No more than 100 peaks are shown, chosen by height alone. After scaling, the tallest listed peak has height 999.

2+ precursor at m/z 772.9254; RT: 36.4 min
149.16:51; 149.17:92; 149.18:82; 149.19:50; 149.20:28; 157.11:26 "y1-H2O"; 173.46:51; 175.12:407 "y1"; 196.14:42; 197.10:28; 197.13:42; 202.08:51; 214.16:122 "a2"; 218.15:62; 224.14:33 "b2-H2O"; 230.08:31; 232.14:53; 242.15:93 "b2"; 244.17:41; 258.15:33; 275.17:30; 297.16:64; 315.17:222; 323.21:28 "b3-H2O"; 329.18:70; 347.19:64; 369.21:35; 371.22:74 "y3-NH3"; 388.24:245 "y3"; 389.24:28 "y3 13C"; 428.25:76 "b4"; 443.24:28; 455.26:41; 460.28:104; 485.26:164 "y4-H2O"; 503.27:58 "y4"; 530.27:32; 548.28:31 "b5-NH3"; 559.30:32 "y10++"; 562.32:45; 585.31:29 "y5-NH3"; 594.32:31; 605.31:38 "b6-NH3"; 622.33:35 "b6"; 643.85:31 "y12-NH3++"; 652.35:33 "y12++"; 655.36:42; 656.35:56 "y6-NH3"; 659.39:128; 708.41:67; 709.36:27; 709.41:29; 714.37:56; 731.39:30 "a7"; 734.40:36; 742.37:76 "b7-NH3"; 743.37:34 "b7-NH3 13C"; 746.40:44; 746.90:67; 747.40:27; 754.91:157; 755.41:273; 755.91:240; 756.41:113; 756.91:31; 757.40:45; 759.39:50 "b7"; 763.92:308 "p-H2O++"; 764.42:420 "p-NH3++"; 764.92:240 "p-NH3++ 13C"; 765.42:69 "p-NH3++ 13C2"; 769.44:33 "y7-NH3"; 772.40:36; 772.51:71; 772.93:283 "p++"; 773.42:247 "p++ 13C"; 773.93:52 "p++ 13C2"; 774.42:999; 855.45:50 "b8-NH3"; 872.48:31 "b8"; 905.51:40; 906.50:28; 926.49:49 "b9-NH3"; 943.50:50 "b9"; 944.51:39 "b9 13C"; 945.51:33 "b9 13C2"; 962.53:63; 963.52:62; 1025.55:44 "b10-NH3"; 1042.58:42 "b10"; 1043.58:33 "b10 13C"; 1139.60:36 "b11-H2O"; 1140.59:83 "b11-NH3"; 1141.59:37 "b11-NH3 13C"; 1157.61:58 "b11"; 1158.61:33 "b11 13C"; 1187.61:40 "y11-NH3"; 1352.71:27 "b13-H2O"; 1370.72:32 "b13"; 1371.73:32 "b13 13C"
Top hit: QIVSHGHIAVN[+0.9840]GRR
Est. probability: 99%
Calculated monoisotopic mass: 1543.8332 Da
Precursor mass error: +2.0 ppm
Explained intensity: 50%
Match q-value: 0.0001
Protein match: Small ribosomal subunit protein uS4 (rpsD, Q8RE43)
Neutral mass: 1543.836 Da

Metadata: Material from Fusobacterium nucleatum subsp. nucleatum ATCC 23726 was analysed. The sample: strain: ATCC 23726; material: cells; genome: NZ_CP028109.1. Protease used: trypsin. The measurements used Orbitrap Fusion as the mass spectrometer and HCD for fragmentation.